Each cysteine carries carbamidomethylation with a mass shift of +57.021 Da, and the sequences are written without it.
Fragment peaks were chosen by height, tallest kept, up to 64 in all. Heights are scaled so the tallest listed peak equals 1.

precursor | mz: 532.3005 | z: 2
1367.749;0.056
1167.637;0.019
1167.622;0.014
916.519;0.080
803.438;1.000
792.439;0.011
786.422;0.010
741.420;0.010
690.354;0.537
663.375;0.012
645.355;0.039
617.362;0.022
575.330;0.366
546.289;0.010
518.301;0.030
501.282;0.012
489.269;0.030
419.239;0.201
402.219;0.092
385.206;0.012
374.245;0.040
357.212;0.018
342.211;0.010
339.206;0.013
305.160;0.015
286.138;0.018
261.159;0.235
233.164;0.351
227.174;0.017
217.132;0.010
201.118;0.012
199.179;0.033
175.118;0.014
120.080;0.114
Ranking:
#1 FLLDGVPFR (very high)
Molecular formula: C52H78N12O12
Calculated mass: 1062.5862 Da
Matched intensity: 95%
Measured neutral mass: 1062.586 Da
Residues whose order the peaks leave open: P7-F8
Ions assigned: y1 = 175.118, y3 = 419.239, y4 = 518.301, y5 = 575.330, y6 = 690.354, y7 = 803.438, y7^2 = 402.219, y8 = 916.519, b2 = 261.159, b3 = 374.245, b4 = 489.269, b5 = 546.289, b6 = 645.355, y2-17 = 305.160, y4-17 = 501.282, y7-17 = 786.422, a2 = 233.164, a6 = 617.362, internal-LL-28 = 199.179, internal-LL = 227.174, internal-LDG = 286.138, internal-LDGV = 385.206, immonium F = 120.080

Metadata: The sample originates from Sus scrofa domesticus. The study compares the proteome of fresh and frozen-thawed boar spermatozoa taken from the cauda epididymis and from the ejaculate of the same boars, which differ in how well they survive freezing. Four sperm sources (fresh and frozen-thawed, epididymal and ejaculated) were quantified by SWATH with three technical replicates each. Sperm pellets extracted in urea/thiourea/CHAPS buffer, cleaned by 1D SDS-PAGE, in-gel trypsin digestion; nanoLC C18 180 min gradient on TripleTOF 5600, data-dependent acquisition for the spectral library and SWATH for quantification. Recorded for this sample: material: spermatozoa. The protease used was trypsin. Data were collected on TripleTOF 5600.